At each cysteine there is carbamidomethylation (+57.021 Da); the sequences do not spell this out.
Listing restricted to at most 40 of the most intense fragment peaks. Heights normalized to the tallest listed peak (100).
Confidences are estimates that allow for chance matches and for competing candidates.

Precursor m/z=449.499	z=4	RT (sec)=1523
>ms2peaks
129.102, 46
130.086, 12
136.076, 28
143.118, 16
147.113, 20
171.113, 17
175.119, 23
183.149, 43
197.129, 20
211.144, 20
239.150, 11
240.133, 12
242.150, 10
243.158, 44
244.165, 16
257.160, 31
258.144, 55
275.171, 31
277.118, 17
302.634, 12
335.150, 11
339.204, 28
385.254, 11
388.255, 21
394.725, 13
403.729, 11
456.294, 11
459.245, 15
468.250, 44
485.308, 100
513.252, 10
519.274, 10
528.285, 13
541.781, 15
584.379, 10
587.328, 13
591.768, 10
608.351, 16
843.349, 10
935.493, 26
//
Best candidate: KLHQTPTEFEVPIQK
Match confidence: 99%
Molecular formula: C82H131N21O24; Monoisotopic mass: 1793.9676 Da; Explained intensity: 73%; Bonds covered: 9 of 14; Protein match: Dynein light chain type 1 2 (EmuJ_000967000, A0A068YI72); Position in protein: 434-448; Species: Echinococcus multilocularis; Precursor neutral mass: 1793.967 Da; Order not fixed by the main ion series: K1-T5, P6-T7
Fragment ions: 129.102 -> y1-H2O, 130.086 -> y1-NH3, 147.113 -> y1, 183.149 -> int PI-CO, 197.129 -> int VP, 211.144 -> int PI, 242.150 -> int IQ, 243.158 -> y4++, 257.160 -> y2-H2O, 258.144 -> y2-NH3, 275.171 -> y2, 277.118 -> int EF, 339.204 -> int PIQ, 388.255 -> y3, 394.725 -> b7-H2O++, 403.729 -> b7++, 459.245 -> b8-H2O++, 468.250 -> b8++, 485.308 -> y4, 541.781 -> b9++, 584.379 -> y5, 608.351 -> b5, 935.493 -> b8

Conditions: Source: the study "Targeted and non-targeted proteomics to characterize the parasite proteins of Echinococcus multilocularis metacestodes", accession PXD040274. The biological material was derived from Echinococcus multilocularis. The sample: material: metacestode vesicle tissue; method: nanoLC C18, Q Exactive, data-dependent label-free. Proteins were cut into peptides with trypsin. Peptide fragmentation: HCD.